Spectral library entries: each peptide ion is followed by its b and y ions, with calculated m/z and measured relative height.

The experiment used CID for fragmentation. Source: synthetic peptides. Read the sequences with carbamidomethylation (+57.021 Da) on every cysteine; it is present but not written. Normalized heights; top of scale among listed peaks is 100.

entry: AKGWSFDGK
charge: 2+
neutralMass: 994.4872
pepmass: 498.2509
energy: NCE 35
m_z: [796.362,792.367,204.134,200.139,462.732,553.262,739.341,466.230,443.240,849.389,319.161,257.161,530.272,222.124,677.341,147.113,425.198,924.457,370.174,339.174]
int: [100,60,26,18,17,14,9,6,4,2,2,1,1,1,1,1,1,1,1,1]
assignment: ["y7","b7","y2","b2","y8(2+)","y5","y6","y4","b4","b8","y3","b3","b5","b4(2+)","b6","y1","b8(2+)","y8","y6(2+)","b6(2+)"]

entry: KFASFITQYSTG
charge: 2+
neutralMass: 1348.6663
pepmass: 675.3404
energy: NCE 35
m_z: [694.392,656.289,1086.562,923.499,1173.594,637.824,581.308,795.440,555.241,427.182,543.785,769.373,587.301,264.119,1003.473,434.240,347.208,916.441,462.253,1074.510,276.171,398.224,1221.579]
int: [100,64,60,50,40,32,32,29,19,18,16,15,14,10,10,8,8,7,4,3,3,1,1]
assignment: ["b6","y6","b9","b8","b10","b11(2+)","b5","b7","y5","y4","b9(2+)","y7","b10(2+)","y3","y9","b4","b3","y8","b8(2+)","y10","b2","b7(2+)","y11"]

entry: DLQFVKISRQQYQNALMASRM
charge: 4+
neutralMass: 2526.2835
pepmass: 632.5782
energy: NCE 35
m_z: [910.476,595.269,967.018,464.229,645.015,583.641,688.695,708.353,874.958,712.374,817.936,393.191,298.138,741.384,545.626,466.266,354.680,1032.538,544.317,893.433,767.065,592.781,724.379,603.314,672.375,306.159,504.245,753.907,779.390,447.220,599.635,502.940,675.356,720.840,561.940,731.409,532.929,229.118,844.493,842.406,511.250,357.177,390.199,804.759,1021.492,232.618,898.948,366.208,1012.530,197.099,642.333,363.213,931.525,1111.573,1506.806,1087.626,1184.555]
int: [100,69,63,41,37,21,21,20,20,13,9,9,8,7,6,5,4,3,3,3,3,3,3,3,2,2,2,2,2,2,2,2,1,1,1,1,1,1,1,1,1,1,1,1,1,1,1,1,1,1,1,1,1,1,1,1,1]
assignment: ["b15(2+)","y5","b16(2+)","y4","b16(3+)","b14(3+)","b17(3+)","y6","b14(2+)","b18(3+)","b13(2+)","y3","y5(2+)","b19(3+)","b13(3+)","b8(2+)","y6(2+)","b17(2+)","b9(2+)","y8","y19(3+)","y10(2+)","y18(3+)","b5","b11(2+)","y2","b4","b12(2+)","y7","y8(2+)","y15(3+)","b12(3+)","y17(3+)","y12(2+)","y14(3+)","b6","y13(3+)","b2","b7","y14(2+)","y9(2+)","b3","y7(2+)","y20(3+)","y9","y4(2+)","y15(2+)","b6(2+)","y17(2+)","y3(2+)","y16(3+)","b9(3+)","b8","b19(2+)","b12","b9","y10"]

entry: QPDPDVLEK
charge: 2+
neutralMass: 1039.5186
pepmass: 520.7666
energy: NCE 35
m_z: [389.239,488.308,700.388,408.211,276.155,815.415,350.697,603.335,894.420,438.198,456.737,553.225,652.294,912.467,147.113,765.378,226.119,341.146,302.171]
int: [100,67,60,41,29,16,11,8,5,4,4,2,2,2,2,1,1,1,1]
assignment: ["y3","y4","y6","y7(2+)","y2","y7","y6(2+)","y5","b8","b4","y8(2+)","b5","b6","y8","y1","b7","b2","b3","y5(2+)"]

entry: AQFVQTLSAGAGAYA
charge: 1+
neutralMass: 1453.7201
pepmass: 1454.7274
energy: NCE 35
m_z: [1365.680,1202.616,1074.558,946.499,1003.521,1131.579,788.430,875.462,881.436,1009.495,780.389,667.305,574.298,1383.690,675.346,1108.563,1255.632,509.235,580.273]
int: [100,78,30,17,13,13,12,8,6,4,4,3,2,2,2,1,1,1,1]
assignment: ["b14","b13","b11","b9","b10","b12","b7","b8","y10","y11","y9","y8","b5","y14","b6","y12","y13","y6","y7"]

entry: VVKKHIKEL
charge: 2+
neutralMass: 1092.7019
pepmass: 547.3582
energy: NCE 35
m_z: [448.290,481.811,639.382,895.572,417.290,767.477,705.477,389.239,833.572,497.824,455.334,502.324,199.144,327.239,592.393,261.145,353.242,228.171]
int: [100,99,84,78,67,65,57,49,47,45,35,32,17,12,10,7,5,2]
assignment: ["y7(2+)","b8(2+)","y5","y7","b7(2+)","y6","b6","y3","b7","y8(2+)","b4","y4","b2","b3","b5","y2","b6(2+)","b4(2+)"]

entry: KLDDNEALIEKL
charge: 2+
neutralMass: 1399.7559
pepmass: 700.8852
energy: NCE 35
m_z: [635.338,357.213,1044.557,1141.573,1012.531,1272.668,358.167,899.447,929.530,472.240,571.290,586.283,242.186,1159.584,260.197,686.445,502.324,389.239,786.363,615.408,580.296,715.326,522.782,465.269,815.487,450.227,1269.668,408.247]
int: [100,82,70,47,41,22,19,19,18,16,16,15,14,12,11,9,9,8,8,7,6,5,4,4,3,2,2,2]
assignment: ["b11(2+)","b3","y9","b10","b9","y11","b6(2+)","b8","y8","b4","b10(2+)","b5","b2","y10","y2","y6","y4","y3","b7","y5","y10(2+)","b6","y9(2+)","y8(2+)","y7","b8(2+)","b11","y7(2+)"]

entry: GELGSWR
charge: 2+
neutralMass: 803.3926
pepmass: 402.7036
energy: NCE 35
m_z: [618.336,374.193,505.252,187.071,300.155,309.672,448.230,357.177,175.119,361.198,444.209,630.288,747.378,253.130]
int: [100,76,75,47,38,26,19,12,12,8,5,4,1,1]
assignment: ["y5","y6(2+)","y4","b2","b3","y5(2+)","y3","b4","y1","y2","b5","b6","y6","y4(2+)"]

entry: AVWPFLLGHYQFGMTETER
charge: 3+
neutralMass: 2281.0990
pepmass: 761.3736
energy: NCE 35
m_z: [728.320,357.192,824.411,823.361,827.481,970.430,699.809,714.397,656.846,635.299,601.313,914.938,534.252,631.280,1021.562,884.503,405.209,939.456,1312.684,454.245,1098.488,592.816,1184.625,304.162,549.748,1261.552,485.719,511.285,412.184,766.340,1459.752,383.674,318.153,1106.038]
int: [100,49,47,46,43,41,37,34,30,29,17,17,16,15,15,13,10,10,7,7,7,6,5,5,4,4,3,3,2,2,2,2,1,1]
assignment: ["y12(2+)","b3","b14(2+)","y7","b7","y8","y11(2+)","b6","b11(2+)","y5","b5","y15(2+)","y4","y10(2+)","b9","b8","y3","b16(2+)","b11","b4","y9","b10(2+)","b10","y2","y9(2+)","y10","y8(2+)","b9(2+)","y7(2+)","y6","b12","y6(2+)","y5(2+)","y18(2+)"]